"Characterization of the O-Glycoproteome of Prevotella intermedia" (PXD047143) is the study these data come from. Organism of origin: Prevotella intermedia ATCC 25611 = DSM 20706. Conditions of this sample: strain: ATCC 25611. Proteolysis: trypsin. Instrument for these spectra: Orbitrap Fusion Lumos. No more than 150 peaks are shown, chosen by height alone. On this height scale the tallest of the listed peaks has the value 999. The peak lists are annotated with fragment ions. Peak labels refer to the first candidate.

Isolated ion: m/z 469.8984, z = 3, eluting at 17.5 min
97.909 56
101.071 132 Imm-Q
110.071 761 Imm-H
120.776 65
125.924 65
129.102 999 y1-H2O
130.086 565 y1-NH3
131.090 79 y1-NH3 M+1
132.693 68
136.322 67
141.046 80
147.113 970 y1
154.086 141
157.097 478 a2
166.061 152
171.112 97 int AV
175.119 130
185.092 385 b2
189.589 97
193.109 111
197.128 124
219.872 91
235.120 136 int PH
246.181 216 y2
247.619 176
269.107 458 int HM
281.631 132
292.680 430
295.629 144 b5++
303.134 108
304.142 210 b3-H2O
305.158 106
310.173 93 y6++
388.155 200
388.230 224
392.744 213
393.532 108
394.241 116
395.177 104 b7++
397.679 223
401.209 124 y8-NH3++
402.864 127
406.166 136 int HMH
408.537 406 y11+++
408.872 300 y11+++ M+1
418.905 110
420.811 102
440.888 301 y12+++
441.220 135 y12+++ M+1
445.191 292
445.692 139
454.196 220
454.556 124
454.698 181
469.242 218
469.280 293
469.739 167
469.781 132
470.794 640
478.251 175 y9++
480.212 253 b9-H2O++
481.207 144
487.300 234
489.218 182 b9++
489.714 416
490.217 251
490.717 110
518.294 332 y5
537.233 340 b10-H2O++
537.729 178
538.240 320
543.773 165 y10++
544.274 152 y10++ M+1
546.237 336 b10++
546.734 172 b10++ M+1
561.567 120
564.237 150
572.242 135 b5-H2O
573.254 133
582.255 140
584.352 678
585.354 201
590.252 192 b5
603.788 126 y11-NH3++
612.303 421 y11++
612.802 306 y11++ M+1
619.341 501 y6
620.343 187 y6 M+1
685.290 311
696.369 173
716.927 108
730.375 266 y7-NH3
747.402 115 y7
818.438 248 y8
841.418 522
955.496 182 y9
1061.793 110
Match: SPHMHAQTSNAVK
Confidence in the match: 0.99
Alternative assignments: none
Modifications: none
Calculated monoisotopic mass: 1406.6725 Da
Bonds covered: 12 of 12